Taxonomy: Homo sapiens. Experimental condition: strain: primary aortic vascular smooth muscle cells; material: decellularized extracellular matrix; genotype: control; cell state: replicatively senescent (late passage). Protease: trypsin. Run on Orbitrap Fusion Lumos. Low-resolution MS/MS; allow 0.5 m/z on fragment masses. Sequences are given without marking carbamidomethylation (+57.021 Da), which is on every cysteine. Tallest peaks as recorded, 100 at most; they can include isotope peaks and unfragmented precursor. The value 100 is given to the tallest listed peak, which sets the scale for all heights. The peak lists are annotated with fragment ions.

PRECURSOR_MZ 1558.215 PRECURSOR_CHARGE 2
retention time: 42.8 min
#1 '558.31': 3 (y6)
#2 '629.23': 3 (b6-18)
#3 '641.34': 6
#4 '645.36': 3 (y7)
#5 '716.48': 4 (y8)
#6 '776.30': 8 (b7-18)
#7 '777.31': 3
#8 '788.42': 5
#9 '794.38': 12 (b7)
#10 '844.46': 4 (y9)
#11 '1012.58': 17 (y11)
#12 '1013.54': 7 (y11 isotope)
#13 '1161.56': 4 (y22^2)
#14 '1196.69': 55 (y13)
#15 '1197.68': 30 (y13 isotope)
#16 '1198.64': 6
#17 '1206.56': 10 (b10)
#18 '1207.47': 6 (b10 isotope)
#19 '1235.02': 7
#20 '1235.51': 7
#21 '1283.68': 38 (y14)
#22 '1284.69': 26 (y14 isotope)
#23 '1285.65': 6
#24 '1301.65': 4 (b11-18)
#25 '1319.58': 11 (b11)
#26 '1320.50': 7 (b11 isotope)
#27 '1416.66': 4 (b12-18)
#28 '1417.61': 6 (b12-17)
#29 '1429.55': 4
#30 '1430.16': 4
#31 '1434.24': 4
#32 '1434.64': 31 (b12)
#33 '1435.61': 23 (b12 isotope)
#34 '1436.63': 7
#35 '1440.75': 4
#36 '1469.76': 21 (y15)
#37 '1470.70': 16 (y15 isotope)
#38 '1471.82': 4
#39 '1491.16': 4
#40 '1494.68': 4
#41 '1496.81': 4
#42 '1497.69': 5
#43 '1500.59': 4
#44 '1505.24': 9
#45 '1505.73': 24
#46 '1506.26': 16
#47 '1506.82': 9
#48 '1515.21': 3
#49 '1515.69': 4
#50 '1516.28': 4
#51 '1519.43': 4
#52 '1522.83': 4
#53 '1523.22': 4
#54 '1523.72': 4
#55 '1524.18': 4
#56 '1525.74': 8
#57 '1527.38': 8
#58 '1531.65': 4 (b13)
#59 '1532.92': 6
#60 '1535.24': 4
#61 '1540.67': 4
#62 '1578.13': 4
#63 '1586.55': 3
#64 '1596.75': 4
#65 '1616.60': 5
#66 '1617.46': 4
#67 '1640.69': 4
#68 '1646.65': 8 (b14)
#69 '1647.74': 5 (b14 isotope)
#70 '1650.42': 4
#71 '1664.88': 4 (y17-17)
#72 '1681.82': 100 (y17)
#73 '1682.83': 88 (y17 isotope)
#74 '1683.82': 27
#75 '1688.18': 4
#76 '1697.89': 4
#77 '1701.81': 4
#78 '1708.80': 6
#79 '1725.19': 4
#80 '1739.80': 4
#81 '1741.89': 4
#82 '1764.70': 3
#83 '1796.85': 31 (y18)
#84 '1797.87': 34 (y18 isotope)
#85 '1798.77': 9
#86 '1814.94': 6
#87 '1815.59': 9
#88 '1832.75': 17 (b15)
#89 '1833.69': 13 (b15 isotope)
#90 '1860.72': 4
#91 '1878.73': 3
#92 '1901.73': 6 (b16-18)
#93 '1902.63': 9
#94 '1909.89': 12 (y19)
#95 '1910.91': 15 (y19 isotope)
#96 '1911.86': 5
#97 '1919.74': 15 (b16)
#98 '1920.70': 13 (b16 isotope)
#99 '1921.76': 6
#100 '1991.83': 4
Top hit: TQCAADFPWELDPDWSPSPAQASGAAALR
Match confidence: very high
Bonds covered: 13 of 28
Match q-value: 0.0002
From protein: Prolyl 3-hydroxylase 1 (P3H1, Q32P28)
Location: 77-105
Organism: Homo sapiens
Order not shown by the fragments: T1-F7, P8-E10, P17-S18, P19-A20, G24-R29